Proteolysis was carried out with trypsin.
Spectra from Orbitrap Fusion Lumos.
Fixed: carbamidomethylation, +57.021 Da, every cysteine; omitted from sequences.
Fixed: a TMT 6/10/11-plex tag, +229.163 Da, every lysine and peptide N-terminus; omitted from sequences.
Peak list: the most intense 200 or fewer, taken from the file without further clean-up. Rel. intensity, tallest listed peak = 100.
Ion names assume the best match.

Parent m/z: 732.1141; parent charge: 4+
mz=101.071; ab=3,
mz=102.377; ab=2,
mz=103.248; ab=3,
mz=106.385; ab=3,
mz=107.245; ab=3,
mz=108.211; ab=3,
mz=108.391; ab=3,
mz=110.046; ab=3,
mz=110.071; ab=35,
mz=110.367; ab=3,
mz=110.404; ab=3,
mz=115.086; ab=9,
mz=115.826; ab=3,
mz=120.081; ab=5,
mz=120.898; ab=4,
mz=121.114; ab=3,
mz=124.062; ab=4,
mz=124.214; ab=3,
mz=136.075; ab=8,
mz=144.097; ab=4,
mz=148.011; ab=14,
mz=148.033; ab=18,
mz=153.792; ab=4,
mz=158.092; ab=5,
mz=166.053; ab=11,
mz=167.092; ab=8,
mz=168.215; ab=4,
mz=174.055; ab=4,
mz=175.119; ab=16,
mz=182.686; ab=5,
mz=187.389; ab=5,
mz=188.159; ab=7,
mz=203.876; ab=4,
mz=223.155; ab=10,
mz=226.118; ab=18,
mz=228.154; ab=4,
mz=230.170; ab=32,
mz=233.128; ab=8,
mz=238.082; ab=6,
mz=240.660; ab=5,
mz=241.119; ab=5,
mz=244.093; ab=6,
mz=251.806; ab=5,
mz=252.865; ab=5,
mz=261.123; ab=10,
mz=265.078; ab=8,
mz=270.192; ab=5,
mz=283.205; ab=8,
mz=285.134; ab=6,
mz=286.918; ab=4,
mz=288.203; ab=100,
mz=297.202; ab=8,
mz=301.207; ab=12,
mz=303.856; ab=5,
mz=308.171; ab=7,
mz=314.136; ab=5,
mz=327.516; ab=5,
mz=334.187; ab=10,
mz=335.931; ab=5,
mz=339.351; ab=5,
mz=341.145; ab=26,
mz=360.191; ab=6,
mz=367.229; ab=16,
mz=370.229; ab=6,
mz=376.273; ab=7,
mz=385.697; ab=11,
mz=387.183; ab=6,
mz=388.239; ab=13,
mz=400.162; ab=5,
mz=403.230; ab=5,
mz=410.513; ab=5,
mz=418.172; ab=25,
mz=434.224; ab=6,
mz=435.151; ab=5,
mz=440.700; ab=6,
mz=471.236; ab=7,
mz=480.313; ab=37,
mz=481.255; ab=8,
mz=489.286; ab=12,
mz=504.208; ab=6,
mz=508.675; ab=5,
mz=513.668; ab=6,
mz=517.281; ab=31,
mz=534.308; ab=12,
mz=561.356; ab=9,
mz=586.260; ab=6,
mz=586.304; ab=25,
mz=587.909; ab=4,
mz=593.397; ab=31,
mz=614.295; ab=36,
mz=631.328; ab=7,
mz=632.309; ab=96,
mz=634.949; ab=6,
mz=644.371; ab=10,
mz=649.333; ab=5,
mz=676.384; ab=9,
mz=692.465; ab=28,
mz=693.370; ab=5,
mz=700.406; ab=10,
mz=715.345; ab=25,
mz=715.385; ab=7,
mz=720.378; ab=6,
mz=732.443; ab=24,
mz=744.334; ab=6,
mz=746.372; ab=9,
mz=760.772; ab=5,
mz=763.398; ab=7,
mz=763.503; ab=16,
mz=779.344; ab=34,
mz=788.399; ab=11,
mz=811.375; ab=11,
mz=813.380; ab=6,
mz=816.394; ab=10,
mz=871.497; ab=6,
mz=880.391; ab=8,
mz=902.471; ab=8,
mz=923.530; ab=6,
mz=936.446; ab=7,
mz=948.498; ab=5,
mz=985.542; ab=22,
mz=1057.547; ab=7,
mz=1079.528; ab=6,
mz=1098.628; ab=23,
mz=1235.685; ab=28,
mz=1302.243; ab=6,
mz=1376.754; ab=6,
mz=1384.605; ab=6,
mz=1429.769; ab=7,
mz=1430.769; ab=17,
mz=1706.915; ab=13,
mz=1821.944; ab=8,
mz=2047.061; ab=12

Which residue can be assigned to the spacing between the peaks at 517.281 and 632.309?
Gap: 115.028 | Match: asparagine (N) with deamidation | Residue mass: 115.027

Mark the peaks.
175.119 y1, 288.203 y2, 403.230 y3, 644.371 y5, 871.497 y7, 985.542 y8, 1098.628 y9, 1235.685 y10, 1429.769 y12, 715.385 y12^2, 301.207 b1, 388.239 b2, 517.281 b3, 632.309 b4, 779.344 b5, 880.391 b6, 158.092 y1-NH3, 270.192 y2-H2O, 370.229 b2-H2O, 614.295 b4-H2O, 715.345 b5-CH4SO, 816.394 b6-CH4SO, 489.286 a3, 308.171 int IGH, 341.145 int PQD, 471.236 int YIGH, 504.208 int PQDY, 101.071 imm Q, 110.071 imm H, 136.075 imm Y, 230.170 intact tag

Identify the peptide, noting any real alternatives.
1) ASEN(deam)M(ox)TPQDYIGHHLNNLQLDLR - 0.99

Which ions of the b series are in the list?
b1, b2, b3, b4, b5 and b6.

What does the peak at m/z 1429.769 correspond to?
m/z 1429.769: y12, the last 12 residues (GHHLNNLQLDLR), charge 1+.

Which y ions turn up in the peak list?
y1, y2, y3, y5, y7, y8, y9, y10 and y12.